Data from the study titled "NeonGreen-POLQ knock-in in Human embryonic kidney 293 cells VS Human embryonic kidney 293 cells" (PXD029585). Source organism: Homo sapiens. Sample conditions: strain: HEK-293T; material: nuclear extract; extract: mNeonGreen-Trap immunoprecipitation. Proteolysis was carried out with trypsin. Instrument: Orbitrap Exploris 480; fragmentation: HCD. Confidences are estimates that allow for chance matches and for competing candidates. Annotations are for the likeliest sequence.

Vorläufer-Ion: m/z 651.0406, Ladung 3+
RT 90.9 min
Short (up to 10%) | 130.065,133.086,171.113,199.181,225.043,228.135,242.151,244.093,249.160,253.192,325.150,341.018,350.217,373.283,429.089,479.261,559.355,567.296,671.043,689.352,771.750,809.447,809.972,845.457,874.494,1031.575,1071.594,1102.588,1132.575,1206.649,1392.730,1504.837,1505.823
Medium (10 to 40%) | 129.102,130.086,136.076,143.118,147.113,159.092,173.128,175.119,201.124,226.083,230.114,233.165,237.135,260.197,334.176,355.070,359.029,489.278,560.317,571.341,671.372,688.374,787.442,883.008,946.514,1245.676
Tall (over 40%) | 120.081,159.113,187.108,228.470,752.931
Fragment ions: 147.113 is y1, 260.197 is y2, 373.283 is y3, 559.355 is y4, 1504.837 is y12, 752.931 is y12++, 883.008 is y14++, 187.108 is b2, 334.176 is b3, 129.102 is y1-H2O, 130.086 is y1-NH3, 874.494 is y14-NH3++, 688.374 is b12-NH3++, 159.113 is a2, 120.081 is immonium F, 136.076 is immonium Y, 159.092 is immonium W
ID: SVFIPYRESVLTWLLK (90%)
PTMs: none | Precursor error: +1.1 ppm | Explained intensity: 50% | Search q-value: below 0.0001 | Protein: Kinesin-like protein KIF14 (KIF14, Q15058) | Protein's organism: Homo sapiens | Stretches of unproven order: S1-V2, P5-T12